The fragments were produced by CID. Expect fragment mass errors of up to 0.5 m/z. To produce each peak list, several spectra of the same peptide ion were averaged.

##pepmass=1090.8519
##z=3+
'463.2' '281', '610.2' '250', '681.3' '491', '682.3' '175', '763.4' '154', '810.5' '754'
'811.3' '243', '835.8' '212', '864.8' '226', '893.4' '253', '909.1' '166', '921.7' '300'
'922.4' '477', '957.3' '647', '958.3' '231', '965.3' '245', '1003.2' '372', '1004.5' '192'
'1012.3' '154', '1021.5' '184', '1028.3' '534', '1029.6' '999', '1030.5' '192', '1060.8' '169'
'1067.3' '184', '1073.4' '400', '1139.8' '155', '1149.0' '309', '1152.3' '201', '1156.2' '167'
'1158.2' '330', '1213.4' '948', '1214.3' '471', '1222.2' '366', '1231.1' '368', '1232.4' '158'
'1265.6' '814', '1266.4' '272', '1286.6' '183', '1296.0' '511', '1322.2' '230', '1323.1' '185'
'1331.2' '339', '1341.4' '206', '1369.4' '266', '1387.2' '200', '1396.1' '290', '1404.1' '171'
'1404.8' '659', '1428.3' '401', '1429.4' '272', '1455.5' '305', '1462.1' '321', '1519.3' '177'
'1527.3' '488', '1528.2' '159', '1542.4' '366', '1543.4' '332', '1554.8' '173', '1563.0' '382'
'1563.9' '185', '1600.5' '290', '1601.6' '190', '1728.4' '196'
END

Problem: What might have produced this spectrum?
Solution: YLEKPTTTFALYGDGASNQGQAFEAFNMAK
Match confidence: 0.99
Other contenders: n/a

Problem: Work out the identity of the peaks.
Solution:
m/z 463.2: y4+
m/z 610.2: y5+
m/z 681.3: y6+
m/z 682.3: y6+ isotope
m/z 810.5: y7+
m/z 835.8: y16++
m/z 864.8: b16++
m/z 893.4: y17++
m/z 922.4: y18++
m/z 957.3: y8+
m/z 958.3: y8+ isotope
m/z 965.3: b18++
m/z 1003.2: y19++
m/z 1028.3: y9+
m/z 1029.6: b19++
m/z 1152.3: b10+
m/z 1156.2: y10+
m/z 1213.4: y11+
m/z 1214.3: y11+ isotope
m/z 1231.1: b23++
m/z 1265.6: b11+
m/z 1266.4: b11+ isotope
m/z 1286.6: b24-H2O++
m/z 1296.0: b24++
m/z 1322.2: b25-H2O++
m/z 1331.2: b25++
m/z 1341.4: y12+
m/z 1369.4: y26++
m/z 1396.1: b26-NH3++ or b26-H2O++
m/z 1404.8: b26++
m/z 1455.5: y13+
m/z 1462.1: b27++
m/z 1527.3: b28++
m/z 1542.4: y14+
m/z 1543.4: y14+ isotope
m/z 1563.0: b29++
m/z 1600.5: b14+
m/z 1601.6: b14+ isotope

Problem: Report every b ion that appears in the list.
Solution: b10, b11, b14, b16, b18, b19, b23, b24, b25, b26, b27, b28 and b29.

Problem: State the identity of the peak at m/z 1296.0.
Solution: The m/z 1296.0 peak is b24++, meaning the first 24 residues (YLEKPTTTFALYGDGASNQGQAFE), charge 2+.

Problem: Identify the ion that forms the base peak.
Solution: The peak at m/z 1029.6 is the ion b19++, which here means the first 19 residues (YLEKPTTTFALYGDGASNQ), charge 2+.

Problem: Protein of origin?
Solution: Pyruvate dehydrogenase E1 component subunit alpha, mitochondrial (pda1, Q10489), residues 200 to 229.